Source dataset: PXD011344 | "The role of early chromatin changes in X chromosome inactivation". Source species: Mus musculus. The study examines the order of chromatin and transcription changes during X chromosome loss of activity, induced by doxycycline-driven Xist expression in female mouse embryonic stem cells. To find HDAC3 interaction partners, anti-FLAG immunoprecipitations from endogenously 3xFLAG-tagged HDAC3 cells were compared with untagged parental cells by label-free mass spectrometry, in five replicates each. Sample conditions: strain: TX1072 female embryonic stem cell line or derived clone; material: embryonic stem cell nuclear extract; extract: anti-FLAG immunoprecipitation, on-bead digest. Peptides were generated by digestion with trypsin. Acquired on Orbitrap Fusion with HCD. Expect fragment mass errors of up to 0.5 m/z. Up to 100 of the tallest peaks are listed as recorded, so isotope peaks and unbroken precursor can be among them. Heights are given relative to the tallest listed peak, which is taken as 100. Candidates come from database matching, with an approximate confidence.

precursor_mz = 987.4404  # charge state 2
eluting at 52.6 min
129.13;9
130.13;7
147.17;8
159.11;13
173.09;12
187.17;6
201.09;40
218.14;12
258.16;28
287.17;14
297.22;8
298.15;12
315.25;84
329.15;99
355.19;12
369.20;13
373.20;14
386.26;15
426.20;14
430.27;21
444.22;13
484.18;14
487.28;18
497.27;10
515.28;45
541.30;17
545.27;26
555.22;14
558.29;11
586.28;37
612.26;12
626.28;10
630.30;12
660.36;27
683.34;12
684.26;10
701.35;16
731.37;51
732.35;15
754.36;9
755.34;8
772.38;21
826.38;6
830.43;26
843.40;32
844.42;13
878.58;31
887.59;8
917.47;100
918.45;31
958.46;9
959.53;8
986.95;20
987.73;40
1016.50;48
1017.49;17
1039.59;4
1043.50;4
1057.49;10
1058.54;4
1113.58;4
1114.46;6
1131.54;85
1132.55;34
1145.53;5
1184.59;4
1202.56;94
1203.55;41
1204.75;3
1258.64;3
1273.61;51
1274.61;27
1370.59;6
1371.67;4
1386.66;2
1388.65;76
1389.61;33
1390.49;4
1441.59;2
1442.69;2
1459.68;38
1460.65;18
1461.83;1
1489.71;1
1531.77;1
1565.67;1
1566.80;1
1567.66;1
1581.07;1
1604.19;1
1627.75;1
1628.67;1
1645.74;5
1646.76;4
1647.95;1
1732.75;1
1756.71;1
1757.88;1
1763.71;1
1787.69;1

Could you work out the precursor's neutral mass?
It comes to 1972.866 Da, via (m/z − 1.00728) × 2.

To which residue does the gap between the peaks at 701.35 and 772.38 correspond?
The two peaks differ by 71.03; this matches alanine (A), residue mass 71.04.

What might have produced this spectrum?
{"AEQWADAADVSVADDDPAK": "very strong"}

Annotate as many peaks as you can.
917.47 = y9, 329.15 = b3, 1202.56 = y12, 1131.54 = y11, 315.25 = y3, 1388.65 = y14, 731.37 = y7, 1273.61 = y13, 1016.50 = y10, 515.28 = b4, 1203.55 = y12 isotope, 201.09 = b2, 1459.68 = y15, 586.28 = b5, 1132.55 = y11 isotope, 1389.61 = y14 isotope, 843.40 = b8, 918.45 = y9 isotope, 878.58 = y17-H2O^2+, 660.36 = y6, 1274.61 = y13 isotope, 545.27 = y5, 830.43 = y8, 772.38 = b7, 430.27 = y4, 487.28 = a4, 1460.65 = y15 isotope, 1017.49 = y10 isotope, 701.35 = b6, 732.35 = y7 isotope, 844.42 = b8 isotope, 159.11 = imm(W), 683.34 = b6-H2O, 173.09 = a2, 218.14 = y2, 298.15 = y3-NH3, 558.29 = a5, 497.27 = b4-H2O, 1057.49 = b10, 958.46 = b9, 754.36 = b7-H2O, 129.13 = y1-H2O, 887.59 = y17^2+, 297.22 = y3-H2O, 147.17 = y1, 1370.59 = y14-H2O, 1114.46 = y11-NH3, 826.38 = b8-NH3, 1645.74 = y16, 1646.76 = y16 isotope, 1058.54 = b10 isotope, 1039.59 = b10-H2O, 1113.58 = y11-H2O, 1184.59 = y12-H2O, 1441.59 = y15-H2O, 1627.75 = y16-H2O, 1756.71 = b17, 1757.88 = b17 isotope

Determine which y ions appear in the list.
y1, y2, y3, y4, y5, y6, y7, y8, y9, y10, y11, y12, y13, y14, y15, y16 and y17.

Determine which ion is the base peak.
m/z 917.47: y9, the last 9 residues (SVADDDPAK), charge 1+.

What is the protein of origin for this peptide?
Signal-induced proliferation-associated 1-like protein 2 (Sipa1l2, Q80TE4), residues 1295 to 1313.